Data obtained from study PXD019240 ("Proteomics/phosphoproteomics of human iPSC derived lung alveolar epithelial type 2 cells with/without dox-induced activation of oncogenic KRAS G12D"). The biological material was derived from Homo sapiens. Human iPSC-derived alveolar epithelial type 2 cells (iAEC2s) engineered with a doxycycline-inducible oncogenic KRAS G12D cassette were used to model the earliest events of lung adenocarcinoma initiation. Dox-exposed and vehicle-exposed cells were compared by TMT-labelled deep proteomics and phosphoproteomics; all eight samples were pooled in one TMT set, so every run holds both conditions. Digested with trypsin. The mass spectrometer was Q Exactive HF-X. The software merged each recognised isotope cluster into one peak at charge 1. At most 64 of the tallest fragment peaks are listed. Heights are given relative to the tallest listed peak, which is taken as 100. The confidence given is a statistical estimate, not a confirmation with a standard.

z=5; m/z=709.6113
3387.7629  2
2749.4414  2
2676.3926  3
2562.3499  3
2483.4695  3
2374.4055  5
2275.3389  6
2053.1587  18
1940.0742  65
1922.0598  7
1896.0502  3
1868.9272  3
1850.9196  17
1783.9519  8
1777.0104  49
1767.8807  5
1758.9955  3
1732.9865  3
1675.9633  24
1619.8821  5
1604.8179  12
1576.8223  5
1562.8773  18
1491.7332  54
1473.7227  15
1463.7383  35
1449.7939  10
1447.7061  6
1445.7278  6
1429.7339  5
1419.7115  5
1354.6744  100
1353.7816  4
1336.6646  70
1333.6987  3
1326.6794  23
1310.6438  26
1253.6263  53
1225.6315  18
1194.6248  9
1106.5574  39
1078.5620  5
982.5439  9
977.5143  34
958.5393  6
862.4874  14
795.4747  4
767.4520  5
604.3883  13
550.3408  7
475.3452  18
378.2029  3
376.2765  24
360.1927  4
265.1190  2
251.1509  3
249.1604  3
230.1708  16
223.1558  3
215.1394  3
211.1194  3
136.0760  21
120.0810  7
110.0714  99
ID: [TMT6plex]-ESYSVYVYK[TMT6plex]VLK[TMT6plex]QVHPDTGISSK[TMT6plex]
Probability correct: 0.60
Neutral mass: 3543.020 Da
Assigned peaks: 110.0714 [imm(H)], 376.2765 [y1], 136.0760 [imm(Y)], 230.1708 [tag ion], 550.3408 [y3], 2275.3389 [b13], 2374.4055 [b14], 1353.7816 [b17-NH3^2], 223.1558 [y2-H2O^2]